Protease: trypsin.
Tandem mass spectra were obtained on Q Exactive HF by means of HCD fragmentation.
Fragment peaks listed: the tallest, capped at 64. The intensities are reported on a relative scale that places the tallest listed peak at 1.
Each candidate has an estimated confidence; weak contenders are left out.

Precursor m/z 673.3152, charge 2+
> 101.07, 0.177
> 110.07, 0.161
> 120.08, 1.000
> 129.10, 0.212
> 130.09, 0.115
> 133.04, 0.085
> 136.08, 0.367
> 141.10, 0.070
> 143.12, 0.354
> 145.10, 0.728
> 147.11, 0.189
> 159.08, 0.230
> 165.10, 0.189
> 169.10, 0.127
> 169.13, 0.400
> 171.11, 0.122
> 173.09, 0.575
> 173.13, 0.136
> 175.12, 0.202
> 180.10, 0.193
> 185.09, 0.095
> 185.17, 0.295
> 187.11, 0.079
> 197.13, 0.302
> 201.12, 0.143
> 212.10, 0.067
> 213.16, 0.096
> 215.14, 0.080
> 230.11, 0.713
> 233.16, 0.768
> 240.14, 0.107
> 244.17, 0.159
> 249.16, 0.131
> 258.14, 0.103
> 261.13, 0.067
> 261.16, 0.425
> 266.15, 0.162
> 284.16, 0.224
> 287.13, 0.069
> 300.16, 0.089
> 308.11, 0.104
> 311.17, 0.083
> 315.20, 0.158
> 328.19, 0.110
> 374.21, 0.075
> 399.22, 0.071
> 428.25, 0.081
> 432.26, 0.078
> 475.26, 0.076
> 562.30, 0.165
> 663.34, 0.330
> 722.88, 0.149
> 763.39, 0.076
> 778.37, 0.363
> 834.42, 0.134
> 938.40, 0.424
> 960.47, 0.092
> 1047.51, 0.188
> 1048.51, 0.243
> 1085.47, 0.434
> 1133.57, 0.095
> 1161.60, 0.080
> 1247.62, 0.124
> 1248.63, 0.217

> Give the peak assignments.
Imm-F: 120.08
Imm-C(cam): 133.04
y1: 175.12
TGA-H2O internal: 212.10
TGA internal: 230.11
a2: 233.16
b2: 261.16
y4: 374.21
y5: 475.26
y6: 562.30
y7: 663.34
y8: 778.37
y9: 938.40
y10: 1085.47

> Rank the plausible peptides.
{"FLFC(+57.02)DTSTGAAR": "almost certain, 99%"}

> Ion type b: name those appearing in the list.
b2.